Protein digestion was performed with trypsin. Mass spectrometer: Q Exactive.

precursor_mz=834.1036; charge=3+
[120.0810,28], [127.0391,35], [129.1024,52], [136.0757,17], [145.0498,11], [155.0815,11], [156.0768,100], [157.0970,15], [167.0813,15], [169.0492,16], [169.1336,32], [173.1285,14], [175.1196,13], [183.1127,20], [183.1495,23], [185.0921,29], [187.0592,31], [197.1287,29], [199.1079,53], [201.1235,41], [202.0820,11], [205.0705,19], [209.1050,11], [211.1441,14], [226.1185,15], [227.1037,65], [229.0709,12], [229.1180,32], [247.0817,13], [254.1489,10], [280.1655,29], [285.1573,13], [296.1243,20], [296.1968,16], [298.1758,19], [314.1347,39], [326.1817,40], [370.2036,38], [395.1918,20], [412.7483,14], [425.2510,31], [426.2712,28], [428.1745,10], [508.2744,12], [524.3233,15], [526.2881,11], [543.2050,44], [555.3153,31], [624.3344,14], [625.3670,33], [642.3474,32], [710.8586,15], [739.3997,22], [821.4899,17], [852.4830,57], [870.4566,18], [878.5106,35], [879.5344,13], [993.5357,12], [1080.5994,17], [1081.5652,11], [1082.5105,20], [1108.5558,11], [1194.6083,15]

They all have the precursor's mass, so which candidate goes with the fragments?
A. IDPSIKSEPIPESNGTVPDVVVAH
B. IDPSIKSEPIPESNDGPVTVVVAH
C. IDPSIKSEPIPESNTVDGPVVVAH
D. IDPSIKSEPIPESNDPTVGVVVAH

B: IDPSIKSEPIPESNDGPVTVVVAH. Series b and y, matched ions: 11 for A, 14 for B, 11 for C and 12 for D.

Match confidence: firm
Fragment annotation:
y1: 156.08
a2: 201.12
y2-H2O: 209.11
b2: 229.12
int GPV: 254.15
int SEP-H2O: 296.12
a3: 298.18
int SEP: 314.13
y3: 326.18
b4-H2O: 395.19
y4: 425.25
int PSIK: 426.27
int PESN: 428.17
b5-H2O: 508.27
y5: 524.32
b5: 526.29
int PESND: 543.21
y6: 625.37
int PSIKSE: 642.35
y14 2+: 710.86
y8: 821.49
b8: 870.46
y9: 878.51
y10: 993.54
b10: 1080.60
y12: 1194.61